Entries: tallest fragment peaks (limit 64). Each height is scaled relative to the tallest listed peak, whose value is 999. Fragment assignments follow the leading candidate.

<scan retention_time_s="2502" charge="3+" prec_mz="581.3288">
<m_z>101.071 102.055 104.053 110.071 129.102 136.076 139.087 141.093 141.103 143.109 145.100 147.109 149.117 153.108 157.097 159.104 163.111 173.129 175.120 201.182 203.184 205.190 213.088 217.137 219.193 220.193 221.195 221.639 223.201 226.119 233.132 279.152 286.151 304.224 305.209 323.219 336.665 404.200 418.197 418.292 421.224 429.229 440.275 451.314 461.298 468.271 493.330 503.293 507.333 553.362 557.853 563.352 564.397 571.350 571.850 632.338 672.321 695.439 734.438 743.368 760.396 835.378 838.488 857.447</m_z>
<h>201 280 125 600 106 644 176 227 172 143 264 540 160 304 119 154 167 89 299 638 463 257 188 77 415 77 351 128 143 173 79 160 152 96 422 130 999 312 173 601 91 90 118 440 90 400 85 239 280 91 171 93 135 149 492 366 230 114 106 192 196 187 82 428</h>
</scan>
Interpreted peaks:
mz,ion
451.314,y1+ +K(itraq8)
564.397,y2+ +L
695.439,y3+ +M
221.639,b1++ +(itraq8)-H
279.152,b2++ +D
672.321,b3+ +D
336.665,b3++
835.378,b4+ +Y
418.197,b4++
104.053,imm M
110.071,imm H
136.076,imm Y
305.209,cleaved tag
Rank 1: (itraq8)-HDDYLVMLK(itraq8), probability 99%
Formula: C65[13C]14H128N18[15N]2O21S; Theoretical neutral mass: 1740.9694 Da; Measured neutral mass: 1740.965 Da; Order taken from the database: L5-V6

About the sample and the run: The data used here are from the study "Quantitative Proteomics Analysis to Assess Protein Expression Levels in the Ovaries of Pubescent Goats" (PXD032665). Sample source (organism): Capra hircus. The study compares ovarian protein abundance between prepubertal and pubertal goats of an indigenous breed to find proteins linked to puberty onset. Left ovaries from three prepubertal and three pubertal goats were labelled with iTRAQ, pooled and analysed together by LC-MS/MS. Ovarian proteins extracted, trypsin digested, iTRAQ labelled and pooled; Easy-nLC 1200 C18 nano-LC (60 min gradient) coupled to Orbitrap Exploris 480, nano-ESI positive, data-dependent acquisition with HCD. Sample conditions: strain: Anhui white goat; material: ovary; itraq mix: prepubertal and pubertal ovaries. The protease used was trypsin.